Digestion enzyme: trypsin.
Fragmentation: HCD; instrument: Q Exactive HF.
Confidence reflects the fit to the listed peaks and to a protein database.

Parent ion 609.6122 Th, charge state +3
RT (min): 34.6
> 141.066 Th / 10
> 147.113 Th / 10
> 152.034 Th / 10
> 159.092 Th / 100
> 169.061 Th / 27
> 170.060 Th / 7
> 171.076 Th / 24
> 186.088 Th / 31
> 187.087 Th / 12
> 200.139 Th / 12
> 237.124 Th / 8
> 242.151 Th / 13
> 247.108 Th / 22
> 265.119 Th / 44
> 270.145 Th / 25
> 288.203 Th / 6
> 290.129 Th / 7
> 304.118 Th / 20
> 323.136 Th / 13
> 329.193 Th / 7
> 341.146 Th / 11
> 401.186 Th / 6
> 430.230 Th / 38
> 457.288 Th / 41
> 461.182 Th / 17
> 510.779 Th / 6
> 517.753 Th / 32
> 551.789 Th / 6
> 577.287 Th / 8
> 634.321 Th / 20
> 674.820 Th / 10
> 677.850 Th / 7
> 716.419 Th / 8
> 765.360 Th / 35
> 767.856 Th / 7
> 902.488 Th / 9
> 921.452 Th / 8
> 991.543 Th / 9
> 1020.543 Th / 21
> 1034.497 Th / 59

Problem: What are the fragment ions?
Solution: 147.113 -> y1, 159.092 -> Imm-W, 265.119 -> a2, 457.288 -> y4, 461.182 -> b3-H2O, 551.789 -> y10 2+, 674.820 -> y12 2+, 716.419 -> y6, 767.856 -> y13 2+, 902.488 -> y8

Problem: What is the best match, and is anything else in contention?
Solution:
1. EYWMDAEGEMKPGRK	0.99

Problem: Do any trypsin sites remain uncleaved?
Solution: It contains 1, located after R14.

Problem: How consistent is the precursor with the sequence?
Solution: Theory gives m/z 609.6115; the error is then +1.1 ppm.

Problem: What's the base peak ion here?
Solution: m/z 159.092 is Imm-W: the immonium ion of tryptophan.